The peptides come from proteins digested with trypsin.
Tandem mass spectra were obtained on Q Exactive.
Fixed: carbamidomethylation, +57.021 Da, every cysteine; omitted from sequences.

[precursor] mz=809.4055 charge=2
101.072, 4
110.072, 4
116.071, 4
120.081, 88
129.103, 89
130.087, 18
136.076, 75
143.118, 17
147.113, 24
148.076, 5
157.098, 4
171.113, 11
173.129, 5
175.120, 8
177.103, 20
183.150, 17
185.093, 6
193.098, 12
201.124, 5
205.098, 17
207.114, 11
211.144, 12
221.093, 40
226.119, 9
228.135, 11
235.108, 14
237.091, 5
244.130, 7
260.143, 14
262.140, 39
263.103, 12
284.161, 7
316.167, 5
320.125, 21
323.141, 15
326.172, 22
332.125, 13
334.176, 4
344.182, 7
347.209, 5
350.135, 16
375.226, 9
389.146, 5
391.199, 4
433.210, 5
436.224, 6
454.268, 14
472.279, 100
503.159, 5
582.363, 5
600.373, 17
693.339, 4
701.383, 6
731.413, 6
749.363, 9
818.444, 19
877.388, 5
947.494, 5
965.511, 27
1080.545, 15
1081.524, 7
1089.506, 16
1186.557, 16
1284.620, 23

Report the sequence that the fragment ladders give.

The precursor, m/z 809.4055 with charge state 2+, has neutral mass 1616.796 Da.

y ladder from the C-terminus, baseline water + proton = 19.018:
y1 147.113: +128.095 = K
y2 262.140: +115.027 = D
y3 375.226: +113.086 = L/I
y4 472.279: +97.053 = P
y5 600.373: +128.094 = K
y6 731.413: +131.040 = M
y7 818.444: +87.031 = S
y8 965.511: +147.067 = F
y9 1080.545: +115.034 = D
y11 1284.620: +204.075 = maybe F + G, or G + M(+15.99); order not shown
The last y ion falls 333.18 short of MH+, which corresponds to an open gap

Take a proton (1.007) as the start and read the b series from the N-terminus:
b2 221.093: +220.086 = maybe G + Y; order not shown
b3 334.176: +113.083 = L/I
b4 391.199: +57.023 = G

b 391.199 plus y 1080.545 differs from the neutral mass plus two protons by 147.07 = F

These steps get as far as <220.086>LGFDFSMKPLDK, leaving the gaps open. Read L as L or I.

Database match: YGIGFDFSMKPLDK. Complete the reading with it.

YG weighs 220.085, for the gap of 220.086.
Whole peptide: calculated 1616.791 Da, measured 1616.796.

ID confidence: confident, 99%
Interpreted peaks:
120.081: imm F
129.103: y1-H2O
130.087: y1-NH3
136.076: imm Y
143.118: internal-GI-CO
147.113: y1
171.113: internal-GI
177.103: internal-GF-CO
183.150: internal-PL-CO
193.098: a2
205.098: internal-GF
207.114: internal-FS-CO
211.144: internal-PL
221.093: b2
228.135: internal-GIG
235.108: internal-FS
244.130: y2-H2O
260.143: internal-MK
262.140: y2
263.103: internal-FD
316.167: b3-H2O
320.125: internal-GFD
326.172: internal-PLD
332.125: internal-DFS-H2O
334.176: b3
350.135: internal-DFS
375.226: y3
391.199: b4
433.210: internal-IGFD
454.268: y4-H2O
472.279: y4
582.363: y5-H2O
600.373: y5
731.413: y6
818.444: y7
947.494: y8-H2O
965.511: y8
1080.545: y9
1284.620: y11